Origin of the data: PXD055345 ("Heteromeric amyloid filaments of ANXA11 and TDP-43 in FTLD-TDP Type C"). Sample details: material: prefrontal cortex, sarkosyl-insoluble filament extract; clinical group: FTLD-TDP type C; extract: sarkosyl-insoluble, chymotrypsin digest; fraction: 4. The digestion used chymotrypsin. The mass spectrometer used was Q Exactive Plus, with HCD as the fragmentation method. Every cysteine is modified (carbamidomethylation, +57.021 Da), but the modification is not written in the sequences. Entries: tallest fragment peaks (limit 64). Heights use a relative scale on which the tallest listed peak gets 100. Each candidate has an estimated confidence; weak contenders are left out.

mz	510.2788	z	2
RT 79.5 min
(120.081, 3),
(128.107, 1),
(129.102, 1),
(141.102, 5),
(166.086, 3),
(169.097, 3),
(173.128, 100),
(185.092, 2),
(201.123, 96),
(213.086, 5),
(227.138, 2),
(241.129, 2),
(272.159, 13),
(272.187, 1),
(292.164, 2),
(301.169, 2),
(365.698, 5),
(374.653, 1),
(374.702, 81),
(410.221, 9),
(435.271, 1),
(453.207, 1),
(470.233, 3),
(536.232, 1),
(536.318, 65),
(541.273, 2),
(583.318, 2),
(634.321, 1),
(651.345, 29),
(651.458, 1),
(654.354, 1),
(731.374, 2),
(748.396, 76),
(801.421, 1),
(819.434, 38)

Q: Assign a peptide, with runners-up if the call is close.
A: SLAPDTRLF - near certain

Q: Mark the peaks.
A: 120.081 is F immonium; 141.102 is int AP-CO; 166.086 is y1; 169.097 is int AP; 173.128 is a2; 185.092 is int PD-CO; 201.123 is b2; 213.086 is int PD; 272.159 is b3; 365.698 is y6-H2O^2; 374.702 is y6^2; 410.221 is y7^2; 435.271 is y3; 470.233 is int PDTR; 536.318 is y4; 583.318 is int PDTRL; 634.321 is y5-NH3; 651.345 is y5; 731.374 is y6-NH3; 748.396 is y6; 801.421 is y7-H2O; 819.434 is y7

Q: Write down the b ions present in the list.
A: b2 and b3.

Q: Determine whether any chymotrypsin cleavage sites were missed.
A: It contains 2, located after L2 and L8.

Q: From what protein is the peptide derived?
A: Guanine nucleotide-binding protein G(I)/G(S)/G(T) subunit beta-1 (GNB1, P62873), residues 191 to 199.